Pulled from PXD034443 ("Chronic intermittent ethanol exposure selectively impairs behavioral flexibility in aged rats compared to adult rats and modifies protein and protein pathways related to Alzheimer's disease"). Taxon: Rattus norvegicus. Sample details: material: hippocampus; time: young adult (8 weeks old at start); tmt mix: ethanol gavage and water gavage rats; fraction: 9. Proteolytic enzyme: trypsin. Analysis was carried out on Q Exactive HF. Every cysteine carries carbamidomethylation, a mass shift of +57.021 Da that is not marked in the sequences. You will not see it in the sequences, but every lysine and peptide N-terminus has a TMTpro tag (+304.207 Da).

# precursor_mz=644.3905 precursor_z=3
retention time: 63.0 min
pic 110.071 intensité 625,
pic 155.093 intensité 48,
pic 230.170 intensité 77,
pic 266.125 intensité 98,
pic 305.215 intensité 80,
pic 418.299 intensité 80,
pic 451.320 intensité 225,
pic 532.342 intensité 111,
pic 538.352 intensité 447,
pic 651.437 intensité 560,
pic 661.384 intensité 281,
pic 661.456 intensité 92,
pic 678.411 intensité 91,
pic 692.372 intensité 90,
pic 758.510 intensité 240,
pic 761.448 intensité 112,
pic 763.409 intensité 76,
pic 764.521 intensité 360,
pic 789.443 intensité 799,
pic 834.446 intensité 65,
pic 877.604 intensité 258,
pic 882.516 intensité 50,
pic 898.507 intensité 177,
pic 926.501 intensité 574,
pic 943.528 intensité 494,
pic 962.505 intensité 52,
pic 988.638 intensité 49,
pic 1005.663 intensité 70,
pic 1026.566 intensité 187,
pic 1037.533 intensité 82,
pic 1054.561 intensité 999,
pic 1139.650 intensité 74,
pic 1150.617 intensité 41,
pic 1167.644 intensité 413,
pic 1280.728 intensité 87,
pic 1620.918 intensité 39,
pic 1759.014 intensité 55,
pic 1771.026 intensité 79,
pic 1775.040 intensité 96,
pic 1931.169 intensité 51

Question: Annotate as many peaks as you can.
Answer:
y1 451.320
y2 538.352
y3 651.437
y4 764.521
y5 877.604
y6 1005.663
b1 418.299
b2 532.342
b3 661.384
b4 789.443
b5 926.501
b6 1054.561
b7 1167.644
b8 1280.728
y6-NH3 988.638
b6-NH3 1037.533
b7-NH3 1150.617
a4 761.448
a5 898.507
a6 1026.566
a7 1139.650
precursor 1931.169
internal-QH 266.125
immonium H 110.071
whole tag 305.215

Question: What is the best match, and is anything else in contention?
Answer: LNEQHQLILSK
Certainty: 99%
Another precursor seems to contribute: MGAAGAAQPNPPLK, 3+, precursor 644.37. Ions: y3 661.456, b5 692.372, y4 758.510, b6 763.409, b7 834.446, b8 962.505